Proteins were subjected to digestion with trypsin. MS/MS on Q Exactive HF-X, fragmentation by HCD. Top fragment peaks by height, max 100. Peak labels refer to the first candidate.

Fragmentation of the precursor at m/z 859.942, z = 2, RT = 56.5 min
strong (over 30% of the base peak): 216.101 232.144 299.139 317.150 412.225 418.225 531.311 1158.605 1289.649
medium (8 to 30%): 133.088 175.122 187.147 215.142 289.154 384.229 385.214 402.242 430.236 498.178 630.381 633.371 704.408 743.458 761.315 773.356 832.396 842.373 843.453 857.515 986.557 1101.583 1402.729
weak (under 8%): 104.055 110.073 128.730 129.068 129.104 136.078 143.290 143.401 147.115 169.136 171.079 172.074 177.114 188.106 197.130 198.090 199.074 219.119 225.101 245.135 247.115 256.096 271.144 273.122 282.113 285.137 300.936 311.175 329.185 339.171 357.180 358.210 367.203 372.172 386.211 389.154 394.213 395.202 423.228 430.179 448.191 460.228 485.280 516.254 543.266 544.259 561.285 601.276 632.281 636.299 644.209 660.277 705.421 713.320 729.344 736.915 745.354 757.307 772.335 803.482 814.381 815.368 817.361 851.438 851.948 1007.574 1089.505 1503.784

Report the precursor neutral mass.
1717.869 Da [(m/z − 1.00728) × 2].

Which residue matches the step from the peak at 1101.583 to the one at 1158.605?
Measured gap 57.022 versus residue mass 57.021: a match to glycine (G).

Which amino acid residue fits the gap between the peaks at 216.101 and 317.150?
Subtraction gives 101.049, which matches the residue mass of threonine (T) (101.048).

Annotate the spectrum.
1289.649 y_11, 1158.605 y_10, 317.150 b_3, 299.139 b_3-H2O, 216.101 b_2, 232.144 y_2, 531.311 y_4, 412.225 b_4-H2O, 418.225 y_3, 630.381 y_5, 430.236 b_4, 986.557 y_8, 1402.729 y_12, 187.147 TI-CO internal, 1101.583 y_9, 857.515 y_7, 175.122 y_1, 215.142 TI internal, 402.242 a_4, 289.154 a_3, 1503.784 y_13, 543.266 b_5-H2O, 198.090 b_2-H2O, 199.074 b_2-NH3, 311.175 NTI-H2O internal, 197.130 TI-H2O internal, 357.180 ENI internal, 329.185 NTI internal, 188.106 a_2, 104.055 Imm-M, 1089.505 b_10, 460.228 NTIM internal, 601.276 b_6-NH3, 245.135 IM internal, 339.171 ENI-H2O internal

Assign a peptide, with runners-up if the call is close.
- TNTIMGDENIVLWGR (99%)

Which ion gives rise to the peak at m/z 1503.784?
m/z: 1503.784 | Ion: y_13 | Description: the last 13 residues (TIMGDENIVLWGR), charge 1+

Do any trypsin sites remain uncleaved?
There are none.